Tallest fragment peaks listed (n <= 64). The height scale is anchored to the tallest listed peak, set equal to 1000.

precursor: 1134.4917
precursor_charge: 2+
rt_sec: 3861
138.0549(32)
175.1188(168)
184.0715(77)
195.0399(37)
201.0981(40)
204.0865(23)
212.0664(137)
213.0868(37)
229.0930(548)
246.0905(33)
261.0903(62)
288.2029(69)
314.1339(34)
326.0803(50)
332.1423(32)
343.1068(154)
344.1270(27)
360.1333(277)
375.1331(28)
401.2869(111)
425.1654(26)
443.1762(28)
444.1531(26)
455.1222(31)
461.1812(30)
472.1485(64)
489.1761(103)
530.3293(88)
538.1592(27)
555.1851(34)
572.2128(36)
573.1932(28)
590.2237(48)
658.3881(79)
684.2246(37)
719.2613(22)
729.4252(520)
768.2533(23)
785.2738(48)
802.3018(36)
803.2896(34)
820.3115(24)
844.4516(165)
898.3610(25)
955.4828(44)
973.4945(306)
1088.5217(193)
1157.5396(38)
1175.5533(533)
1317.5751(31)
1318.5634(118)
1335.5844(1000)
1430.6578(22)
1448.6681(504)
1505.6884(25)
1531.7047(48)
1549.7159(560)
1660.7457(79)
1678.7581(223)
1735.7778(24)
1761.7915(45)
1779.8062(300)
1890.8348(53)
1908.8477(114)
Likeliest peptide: NNMETETLC[Carbamidomethyl]SDEDAQELLR
ID confidence: 99%
Mods: carbamidomethylation on C9 | Calculated mass: 2266.9682 Da | Precursor error: +0.3 ppm | Explained intensity: 91% | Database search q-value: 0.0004 | From protein: Rap guanine nucleotide exchange factor 2 (Rapgef2, F1M386) | Location: 689-707 | Neutral mass: 2266.969 Da | Residues whose order the peaks leave open: none
Identified fragments: 175.1188 y1, 201.0981 a2, 212.0664 b2-NH3, 229.0930 b2, 246.0905 int. NM, 261.0903 int. ME, 288.2029 y2, 332.1423 a3, 343.1068 b3-NH3, 360.1333 b3, 375.1331 int. NME, 401.2869 y3, 461.1812 a4, 472.1485 b4-NH3, 489.1761 b4, 530.3293 y4, 572.2128 b5-H2O, 573.1932 b5-NH3, 590.2237 b5, 658.3881 y5, 719.2613 b6, 729.4252 y6, 802.3018 b7-H2O, 803.2896 b7-NH3, 820.3115 b7, 844.4516 y7, 955.4828 y8-H2O, 973.4945 y8, 1088.5217 y9, 1157.5396 y10-H2O, 1175.5533 y10, 1317.5751 y11-H2O, 1318.5634 y11-NH3, 1335.5844 y11, 1430.6578 y12-H2O, 1448.6681 y12, 1531.7047 y13-H2O, 1549.7159 y13, 1660.7457 y14-H2O, 1678.7581 y14, 1761.7915 y15-H2O, 1779.8062 y15, 1890.8348 y16-H2O, 1908.8477 y16

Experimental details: Source organism: Rattus norvegicus. The sample: material: hippocampus; time: young adult (8 weeks old at start); tmt mix: ethanol gavage and water gavage rats; fraction: 18. The digest was prepared with trypsin. Data acquired on Q Exactive HF.